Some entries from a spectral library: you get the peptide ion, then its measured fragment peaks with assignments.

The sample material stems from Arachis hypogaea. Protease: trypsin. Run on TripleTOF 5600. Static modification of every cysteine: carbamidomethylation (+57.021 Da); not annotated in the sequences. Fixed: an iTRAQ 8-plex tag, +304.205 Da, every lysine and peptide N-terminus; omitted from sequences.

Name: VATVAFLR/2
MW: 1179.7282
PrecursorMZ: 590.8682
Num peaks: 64
110.071 6
136.074 12
141.100 5
143.100 8
145.102 6
147.110 8
158.092 4 y1-17
161.109 4
163.110 7
175.119 17 y1
183.113 4
200.139 11
201.181 21
203.176 5
203.188 7
215.117 4
219.117 4
219.192 16
221.193 6
228.135 7
254.143 7
271.172 4 y2-17
288.198 5 y2
305.208 10 tag ion
323.222 6
341.221 8
376.287 5 a1
392.213 4
404.273 17 b1
404.291 8
418.302 4
419.246 4
420.247 5
451.312 25
451.330 5
475.323 4 b2
489.278 4 y4-17
503.351 4
504.348 5
506.299 5 y4
532.344 5
538.354 17
558.358 6 b3-18
574.386 4
576.357 6 b3
587.355 4
635.359 4
675.422 5 b4
696.433 6
706.358 4
706.428 5 y6
746.446 4
746.489 5
777.452 22 y7
777.486 7
876.510 19
876.543 29
877.530 8
960.539 5
962.551 8
1036.633 7
1038.619 5
1039.643 6
1180.722 100 p
Assignment confidence: very high, 99%